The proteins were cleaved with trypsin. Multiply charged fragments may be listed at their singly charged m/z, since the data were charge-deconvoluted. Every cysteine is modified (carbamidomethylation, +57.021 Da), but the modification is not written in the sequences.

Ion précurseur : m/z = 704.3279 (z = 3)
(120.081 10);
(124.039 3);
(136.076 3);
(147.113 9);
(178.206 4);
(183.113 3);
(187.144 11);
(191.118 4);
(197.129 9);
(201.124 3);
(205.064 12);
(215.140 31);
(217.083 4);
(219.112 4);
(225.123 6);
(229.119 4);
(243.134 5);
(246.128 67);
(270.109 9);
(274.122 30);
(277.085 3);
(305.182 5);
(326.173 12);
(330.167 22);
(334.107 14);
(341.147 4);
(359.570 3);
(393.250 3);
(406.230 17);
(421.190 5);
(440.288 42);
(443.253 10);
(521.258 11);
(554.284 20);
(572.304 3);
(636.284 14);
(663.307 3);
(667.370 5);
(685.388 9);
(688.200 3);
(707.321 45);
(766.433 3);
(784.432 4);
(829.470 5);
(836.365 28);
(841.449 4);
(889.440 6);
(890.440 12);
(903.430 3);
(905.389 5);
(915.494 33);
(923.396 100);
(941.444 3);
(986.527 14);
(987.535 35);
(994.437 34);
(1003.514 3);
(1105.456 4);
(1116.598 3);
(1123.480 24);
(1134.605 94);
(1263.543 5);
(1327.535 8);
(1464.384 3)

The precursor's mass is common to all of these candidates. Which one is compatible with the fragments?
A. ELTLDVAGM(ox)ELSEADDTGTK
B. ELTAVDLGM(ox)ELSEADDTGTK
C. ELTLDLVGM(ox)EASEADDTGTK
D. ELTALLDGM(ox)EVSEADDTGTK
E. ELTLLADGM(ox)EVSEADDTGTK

Select C (ELTLDLVGM(ox)EASEADDTGTK). b and y ions that find a matching peak: 10 for A, 9 for B, 12 for C, 9 for D and 9 for E.

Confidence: high
Annotation:
* 147.113 = y1
* 201.124 = internal LD-CO
* 205.064 = internal GM(ox)
* 215.140 = a2
* 217.083 = internal SE
* 225.123 = b2-H2O
* 229.119 = internal LD
* 243.134 = b2
* 277.085 = internal M(ox)E
* 305.182 = y3
* 326.173 = b3-H2O
* 330.167 = internal TLD
* 334.107 = internal GM(ox)E
* 406.230 = y4
* 443.253 = internal LTLD
* 521.258 = y5
* 554.284 = b5-H2O
* 636.284 = y6
* 667.370 = b6-H2O
* 707.321 = y7
* 766.433 = b7-H2O
* 836.365 = y8
* 905.389 = y9-H2O
* 923.396 = y9
* 994.437 = y10
* 1105.456 = y11-H2O
* 1123.480 = y11
* 1263.543 = y13-CH4SO
* 1327.535 = y13